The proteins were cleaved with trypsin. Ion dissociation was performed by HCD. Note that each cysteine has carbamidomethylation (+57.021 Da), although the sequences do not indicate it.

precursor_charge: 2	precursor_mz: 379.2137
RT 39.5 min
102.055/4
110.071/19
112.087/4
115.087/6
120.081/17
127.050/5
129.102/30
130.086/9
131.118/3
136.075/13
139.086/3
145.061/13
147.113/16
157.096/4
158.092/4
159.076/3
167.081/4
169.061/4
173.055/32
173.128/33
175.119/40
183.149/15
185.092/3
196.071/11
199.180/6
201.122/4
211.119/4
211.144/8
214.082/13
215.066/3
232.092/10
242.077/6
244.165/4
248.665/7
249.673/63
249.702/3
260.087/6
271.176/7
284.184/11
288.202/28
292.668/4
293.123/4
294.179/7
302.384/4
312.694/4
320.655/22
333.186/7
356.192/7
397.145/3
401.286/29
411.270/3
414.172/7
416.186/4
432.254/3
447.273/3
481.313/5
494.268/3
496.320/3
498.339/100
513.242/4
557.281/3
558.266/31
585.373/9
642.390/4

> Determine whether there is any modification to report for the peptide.
No modification to report.

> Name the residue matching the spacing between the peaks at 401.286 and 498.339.
The spacing comes out at 97.053. That corresponds to proline (P), residue mass 97.053.

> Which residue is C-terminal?
R = arginine.

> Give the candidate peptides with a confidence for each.
- DGSPILR 99%

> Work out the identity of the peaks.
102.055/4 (?)
110.071/19 (?)
112.087/4 (R-NH3 immonium)
115.087/6 (?)
120.081/17 (?)
127.050/5 (?)
129.102/30 (?)
130.086/9 (?)
131.118/3 (?)
136.075/13 (?)
139.086/3 (?)
145.061/13 (a_2)
147.113/16 (?)
157.096/4 (int SP-CO)
158.092/4 (y_1-NH3)
159.076/3 (?)
167.081/4 (int SP-H2O)
169.061/4 (?)
173.055/32 (b_2)
173.128/33 (?)
175.119/40 (y_1)
183.149/15 (int PI-CO)
185.092/3 (int SP)
196.071/11 (?)
199.180/6 (?)
201.122/4 (?)
211.119/4 (?)
211.144/8 (int PI)
214.082/13 (?)
215.066/3 (?)
232.092/10 (a_3)
242.077/6 (b_3-H2O)
244.165/4 (?)
248.665/7 (?)
249.673/63 (y_4++)
249.702/3 (?)
260.087/6 (b_3)
271.176/7 (y_2-NH3)
284.184/11 (y_5-H2O++)
288.202/28 (y_2)
292.668/4 (?)
293.123/4 (?)
294.179/7 (?)
302.384/4 (?)
312.694/4 (y_6-H2O++)
320.655/22 (?)
333.186/7 (?)
356.192/7 (?)
397.145/3 (?)
401.286/29 (y_3)
411.270/3 (?)
414.172/7 (?)
416.186/4 (?)
432.254/3 (?)
447.273/3 (?)
481.313/5 (y_4-NH3)
494.268/3 (?)
496.320/3 (?)
498.339/100 (y_4)
513.242/4 (?)
557.281/3 (?)
558.266/31 (?)
585.373/9 (y_5)
642.390/4 (y_6)

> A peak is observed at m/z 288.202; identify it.
Identity of m/z 288.202: y_2 - the last 2 residues (LR), charge 1+.

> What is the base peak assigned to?
The ion y_4 gives the peak at m/z 498.339; it corresponds to the last 4 residues (PILR), charge 1+.

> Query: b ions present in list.
b2 and b3.